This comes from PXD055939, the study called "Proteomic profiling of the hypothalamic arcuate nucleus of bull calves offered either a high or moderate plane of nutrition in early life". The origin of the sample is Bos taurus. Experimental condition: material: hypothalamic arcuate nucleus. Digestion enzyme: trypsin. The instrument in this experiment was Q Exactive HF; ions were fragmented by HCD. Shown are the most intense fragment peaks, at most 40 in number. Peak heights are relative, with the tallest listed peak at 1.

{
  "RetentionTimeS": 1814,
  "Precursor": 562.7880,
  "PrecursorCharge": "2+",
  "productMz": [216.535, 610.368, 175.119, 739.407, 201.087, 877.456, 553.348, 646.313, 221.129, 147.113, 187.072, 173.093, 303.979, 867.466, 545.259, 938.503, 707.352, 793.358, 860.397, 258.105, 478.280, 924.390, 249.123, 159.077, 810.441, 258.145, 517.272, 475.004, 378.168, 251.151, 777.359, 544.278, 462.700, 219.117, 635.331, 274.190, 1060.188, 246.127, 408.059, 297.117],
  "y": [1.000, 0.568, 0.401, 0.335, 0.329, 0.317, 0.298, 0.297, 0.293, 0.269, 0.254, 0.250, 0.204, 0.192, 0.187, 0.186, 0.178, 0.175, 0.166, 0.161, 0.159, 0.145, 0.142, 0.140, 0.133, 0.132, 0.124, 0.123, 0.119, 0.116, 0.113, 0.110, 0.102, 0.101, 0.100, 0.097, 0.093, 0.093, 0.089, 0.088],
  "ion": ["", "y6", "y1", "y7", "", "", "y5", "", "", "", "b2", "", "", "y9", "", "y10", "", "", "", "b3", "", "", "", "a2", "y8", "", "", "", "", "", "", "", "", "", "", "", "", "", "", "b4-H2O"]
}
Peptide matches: {"GEAGAEGPPLAR": "99%"}
Mods: none
Chemical formula: C47H77N15O17
Precursor error: -0.7 ppm
Intensity explained: 33%
Bond coverage: 7 of 11
Taxon: Bos taurus
Observed mass: 1123.561 Da